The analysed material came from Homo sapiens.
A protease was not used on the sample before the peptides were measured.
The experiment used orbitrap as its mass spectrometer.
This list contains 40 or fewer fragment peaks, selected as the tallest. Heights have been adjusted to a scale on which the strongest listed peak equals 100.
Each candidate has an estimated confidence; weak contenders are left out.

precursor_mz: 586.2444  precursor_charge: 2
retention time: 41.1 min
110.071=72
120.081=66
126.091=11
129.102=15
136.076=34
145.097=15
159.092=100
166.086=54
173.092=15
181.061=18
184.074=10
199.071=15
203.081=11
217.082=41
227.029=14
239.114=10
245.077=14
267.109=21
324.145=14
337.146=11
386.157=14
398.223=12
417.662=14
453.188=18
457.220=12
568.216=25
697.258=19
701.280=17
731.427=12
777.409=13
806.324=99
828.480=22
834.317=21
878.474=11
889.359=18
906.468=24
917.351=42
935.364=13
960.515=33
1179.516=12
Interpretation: DEWHEHTAF
Confidence: very high, 99%
Other contenders: -
Calculated mass: 1170.4730 Da
Cleavages seen: 6 of 8
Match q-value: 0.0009
Protein match: Cap-specific mRNA (nucleoside-2'-O-)-methyltransferase 2 (CMTR2, Q8IYT2)
Matched peaks: 159.092 (imm W) | 806.324 (a6+) | 110.071 (imm H) | 120.081 (imm F) | 166.086 (y1+) | 917.351 (b7-H2O+) | 217.082 (a2+) | 568.216 (b4+) | 267.109 (internal-HE) | 834.317 (b6+) | 697.258 (b5+) | 453.188 (internal-EWH) | 173.092 (internal-TA) | 145.097 (internal-TA-CO) | 417.662 (b6++) | 245.077 (b2+) | 324.145 (internal-WH) | 935.364 (b7+) | 457.220 (y4-H2O+) | 239.114 (internal-HT)